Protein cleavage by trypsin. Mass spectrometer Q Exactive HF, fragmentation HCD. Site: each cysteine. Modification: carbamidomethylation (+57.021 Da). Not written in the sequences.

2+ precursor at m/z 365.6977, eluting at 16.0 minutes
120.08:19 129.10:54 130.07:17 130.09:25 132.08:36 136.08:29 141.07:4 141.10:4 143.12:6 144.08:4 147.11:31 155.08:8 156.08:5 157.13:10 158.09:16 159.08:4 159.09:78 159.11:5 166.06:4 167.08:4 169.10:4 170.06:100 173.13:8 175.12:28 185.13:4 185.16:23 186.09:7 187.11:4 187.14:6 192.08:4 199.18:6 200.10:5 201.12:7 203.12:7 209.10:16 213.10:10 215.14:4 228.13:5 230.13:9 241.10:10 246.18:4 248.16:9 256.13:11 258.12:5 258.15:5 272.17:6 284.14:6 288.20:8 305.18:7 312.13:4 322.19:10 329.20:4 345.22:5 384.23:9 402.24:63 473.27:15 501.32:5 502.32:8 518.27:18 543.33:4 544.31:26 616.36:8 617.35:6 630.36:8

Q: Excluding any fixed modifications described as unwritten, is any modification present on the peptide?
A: No.

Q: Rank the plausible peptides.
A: WAAPGTK (prob. 0.99)

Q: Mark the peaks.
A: y1-H2O = 129.10, y1-NH3 = 130.09, y1 = 147.11, imm W = 159.09, y5-H2O 2+ = 228.13, a2 = 230.13, y2 = 248.16, int PGT = 256.13, b2 = 258.12, y3 = 305.18, y4-H2O = 384.23, y4 = 402.24, y5 = 473.27, y6 = 544.31

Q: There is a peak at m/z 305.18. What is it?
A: Ion y3 is the peak at m/z 305.18: the last 3 residues (GTK), charge 1+.

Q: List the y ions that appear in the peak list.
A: y1, y2, y3, y4, y5 and y6.